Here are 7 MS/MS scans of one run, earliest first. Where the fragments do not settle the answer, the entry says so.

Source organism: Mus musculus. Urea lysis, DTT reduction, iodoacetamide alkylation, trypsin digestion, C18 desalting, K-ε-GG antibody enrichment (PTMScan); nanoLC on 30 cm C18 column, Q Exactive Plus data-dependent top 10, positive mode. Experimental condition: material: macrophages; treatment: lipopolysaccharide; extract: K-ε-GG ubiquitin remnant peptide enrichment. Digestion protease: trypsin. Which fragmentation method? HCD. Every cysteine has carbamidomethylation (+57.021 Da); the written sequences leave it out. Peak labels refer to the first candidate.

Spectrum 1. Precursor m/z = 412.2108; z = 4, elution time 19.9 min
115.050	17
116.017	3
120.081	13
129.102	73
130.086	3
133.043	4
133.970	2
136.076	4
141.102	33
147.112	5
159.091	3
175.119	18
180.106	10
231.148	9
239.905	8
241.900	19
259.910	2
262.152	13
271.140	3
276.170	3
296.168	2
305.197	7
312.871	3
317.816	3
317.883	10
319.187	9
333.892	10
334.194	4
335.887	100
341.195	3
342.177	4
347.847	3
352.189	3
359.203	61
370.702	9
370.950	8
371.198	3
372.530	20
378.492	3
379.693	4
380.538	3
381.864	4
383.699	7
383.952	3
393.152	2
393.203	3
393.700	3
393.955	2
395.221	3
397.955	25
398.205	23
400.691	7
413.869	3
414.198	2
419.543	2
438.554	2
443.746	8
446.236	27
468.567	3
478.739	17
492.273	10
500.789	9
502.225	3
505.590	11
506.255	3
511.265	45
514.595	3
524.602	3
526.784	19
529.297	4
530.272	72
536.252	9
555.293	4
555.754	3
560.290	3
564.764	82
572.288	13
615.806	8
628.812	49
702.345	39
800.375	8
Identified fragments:
- y1, 175.119
- y2, 262.152
- y3, 359.203
- y3^2, 180.106
- y4, 446.236
- y7, 800.375
- y7^2, 400.691
- y8^2, 478.739
- y9^2, 536.252
- y10^2, 564.764
- y11^2, 628.812
- y11^3, 419.543
- y12^2, 702.345
- y12^3, 468.567
- y3-18, 341.195
- y3-17, 342.177
- y10-18^2, 555.754
- immonium F, 120.081
- immonium C(cam), 133.043
Peptide matches:
* K(+114.04)FKGDRPPCSPSR	leaning
* KFK(+114.04)GDRPPCSPSR	doubtful
Organism: Mus musculus; Precursor neutral mass: 1644.814 Da

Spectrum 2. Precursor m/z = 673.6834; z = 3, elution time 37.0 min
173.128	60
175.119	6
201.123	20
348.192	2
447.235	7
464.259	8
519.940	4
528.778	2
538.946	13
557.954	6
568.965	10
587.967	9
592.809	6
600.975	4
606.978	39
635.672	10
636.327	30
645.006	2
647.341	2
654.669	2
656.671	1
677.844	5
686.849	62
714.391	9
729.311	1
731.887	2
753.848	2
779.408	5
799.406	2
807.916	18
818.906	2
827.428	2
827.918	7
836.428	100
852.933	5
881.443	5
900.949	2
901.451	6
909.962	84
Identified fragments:
- y1, 175.119
- y6, 714.391
- y8^2, 464.259
- y9^2, 528.778
- y10^2, 592.809
- y11^2, 636.327
- y12^2, 686.849
- y13^2, 807.916
- y14^2, 836.428
- y14^3, 557.954
- y15^2, 909.962
- y15^3, 606.978
- b2, 201.123
- b3, 348.192
- y12-18^2, 677.844
- y13-17^2, 799.406
- y14-18^2, 827.428
- y14-17^2, 827.918
- y15-18^2, 900.949
- y15-17^2, 901.451
- a2, 173.128
- FGK(+114.04) internal, 447.235
Peptide matches:
* SLFGK(+114.04)TSQEGRPNQSLR	confident
Intensity explained: 86%; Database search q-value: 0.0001; Precursor neutral mass: 2018.028 Da

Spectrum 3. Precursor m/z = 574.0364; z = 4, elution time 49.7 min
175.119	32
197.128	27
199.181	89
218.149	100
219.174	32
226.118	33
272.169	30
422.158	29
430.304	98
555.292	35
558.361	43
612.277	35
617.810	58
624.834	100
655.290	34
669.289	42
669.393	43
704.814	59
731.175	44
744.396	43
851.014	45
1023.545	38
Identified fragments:
- y2, 218.149
- y4, 430.304
- y5, 558.361
- b9^2, 669.289
- b10^2, 704.814
- y6-17, 669.393
- YEE internal, 422.158
Peptide matches:
* M(+15.99)HK(+114.04)FLYEEEAAQQQLVAK	fairly confident
Intensity explained: 38%; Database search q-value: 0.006; Organism: Mus musculus; Precursor neutral mass: 2292.116 Da

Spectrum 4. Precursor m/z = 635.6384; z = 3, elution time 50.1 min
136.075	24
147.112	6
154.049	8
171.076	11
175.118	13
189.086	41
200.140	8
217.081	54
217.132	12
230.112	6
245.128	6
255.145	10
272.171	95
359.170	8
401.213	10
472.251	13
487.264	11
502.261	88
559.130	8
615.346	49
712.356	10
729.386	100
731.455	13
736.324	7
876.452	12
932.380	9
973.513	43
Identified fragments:
- y1, 175.118
- y2, 272.171
- y3, 401.213
- y4, 502.261
- y5, 615.346
- y6, 729.386
- y7, 876.452
- y8, 973.513
- y8^2, 487.264
- b2, 217.081
- y2-17, 255.145
- y6-17, 712.356
- a2, 189.086
- PF-28 internal, 217.132
- TQ internal, 230.112
- PF internal, 245.128
- PFN internal, 359.170
- TQK(+114.04) internal, 472.251
Peptide matches:
* SETQK(+114.04)EDPFNLTEPR	confident
Intensity explained: 86%; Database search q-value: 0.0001; Organism: Mus musculus; Precursor neutral mass: 1903.893 Da

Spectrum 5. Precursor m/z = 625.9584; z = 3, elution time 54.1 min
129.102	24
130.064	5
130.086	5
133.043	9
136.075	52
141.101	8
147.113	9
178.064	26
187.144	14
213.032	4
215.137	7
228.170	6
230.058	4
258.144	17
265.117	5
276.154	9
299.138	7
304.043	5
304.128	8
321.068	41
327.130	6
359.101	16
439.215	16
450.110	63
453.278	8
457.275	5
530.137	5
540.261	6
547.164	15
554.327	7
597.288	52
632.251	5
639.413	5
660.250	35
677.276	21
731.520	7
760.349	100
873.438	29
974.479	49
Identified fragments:
- y1, 147.113
- y2, 276.154
- y3, 439.215
- y4, 540.261
- y5, 597.288
- y6, 760.349
- y7, 873.438
- y8, 974.479
- b2, 321.068
- b3, 450.110
- b4, 547.164
- b5, 660.250
- y1-18, 129.102
- y1-17, 130.086
- y2-18, 258.144
- a1, 133.043
- a5, 632.251
- TL-28 internal, 187.144
- TL internal, 215.137
- TY internal, 265.117
- PLK(+114.04) internal, 453.278
- LK(+114.04)T internal, 457.275
- PLK(+114.04)T internal, 554.327
- immonium Y, 136.075
Peptide matches:
* CCEPLK(+114.04)TLYGTYEK	confident
Intensity explained: 81%; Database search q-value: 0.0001; Precursor neutral mass: 1874.853 Da

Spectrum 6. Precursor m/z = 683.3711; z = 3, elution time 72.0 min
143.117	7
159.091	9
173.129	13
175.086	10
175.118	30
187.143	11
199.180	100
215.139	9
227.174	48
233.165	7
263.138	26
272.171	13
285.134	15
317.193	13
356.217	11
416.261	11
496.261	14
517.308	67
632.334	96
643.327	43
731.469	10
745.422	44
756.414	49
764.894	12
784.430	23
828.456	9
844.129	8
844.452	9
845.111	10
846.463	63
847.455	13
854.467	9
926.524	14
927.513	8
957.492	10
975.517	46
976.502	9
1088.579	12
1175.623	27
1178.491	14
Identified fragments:
- y1, 175.118
- y3, 317.193
- y4, 416.261
- y5, 517.308
- y6, 632.334
- y7, 745.422
- y8, 846.463
- y9, 975.517
- y10, 1088.579
- y11, 1175.623
- b2, 227.174
- b3, 356.217
- y8-18, 828.456
- y9-18, 957.492
- y13-17^2, 764.894
- a2, 199.180
- TL-28 internal, 187.143
- TL internal, 215.139
Peptide matches:
* LLEFQK(+114.04)SLETLDTVAAR	confident
Intensity explained: 65%; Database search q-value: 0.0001; Organism: Mus musculus; Precursor neutral mass: 2047.091 Da

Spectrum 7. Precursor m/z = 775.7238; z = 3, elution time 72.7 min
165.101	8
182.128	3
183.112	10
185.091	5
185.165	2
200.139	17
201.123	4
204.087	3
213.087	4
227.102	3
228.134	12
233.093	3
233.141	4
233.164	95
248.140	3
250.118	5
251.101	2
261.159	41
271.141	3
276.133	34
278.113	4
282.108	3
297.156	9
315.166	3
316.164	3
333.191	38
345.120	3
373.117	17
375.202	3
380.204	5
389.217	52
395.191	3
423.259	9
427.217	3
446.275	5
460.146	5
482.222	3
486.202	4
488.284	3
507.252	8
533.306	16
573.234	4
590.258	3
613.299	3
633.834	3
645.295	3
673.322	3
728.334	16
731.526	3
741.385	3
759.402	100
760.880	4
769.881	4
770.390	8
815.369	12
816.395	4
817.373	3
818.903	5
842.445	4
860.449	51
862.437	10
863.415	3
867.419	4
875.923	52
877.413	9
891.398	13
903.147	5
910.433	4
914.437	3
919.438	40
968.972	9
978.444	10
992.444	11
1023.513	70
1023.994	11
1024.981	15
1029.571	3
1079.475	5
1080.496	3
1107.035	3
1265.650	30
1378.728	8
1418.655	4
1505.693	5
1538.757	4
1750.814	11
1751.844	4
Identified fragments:
- y2, 333.191
- y3, 446.275
- y4, 533.306
- y6, 759.402
- y6^2, 380.204
- y7, 860.449
- y8, 1023.513
- y9, 1265.650
- y10, 1378.728
- y11, 1538.757
- y11^2, 769.881
- y13^2, 875.923
- y14^2, 919.438
- y15^2, 968.972
- b2, 261.159
- b3, 389.217
- b4, 488.284
- y2-17, 316.164
- y6-18, 741.385
- y7-18, 842.445
- y11-18^2, 760.880
- y13-17^2, 867.419
- y14-18^2, 910.433
- y16-18^2, 1023.994
- a2, 233.164
- SL-18 internal, 183.112
- SP internal, 185.091
- QV-28 internal, 200.139
- SL internal, 201.123
- PD internal, 213.087
- PE internal, 227.102
- QV internal, 228.134
- FQ-28 internal, 248.140
- FQ internal, 276.133
- QVS-18 internal, 297.156
- QVS internal, 315.166
- PDC internal, 373.117
- FQV internal, 375.202
- PESL internal, 427.217
- SPDC internal, 460.146
- PDCL internal, 486.202
- K(+114.04)YT internal, 507.252
- PESLW internal, 613.299
- PDCLK(+114.04) internal, 728.334
- PDCLK(+114.04)Y internal, 891.398
Peptide matches:
* LFQVSPDCLK(+114.04)YTPESLWK	confident
Intensity explained: 80%; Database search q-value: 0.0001; Organism: Mus musculus; Precursor neutral mass: 2324.150 Da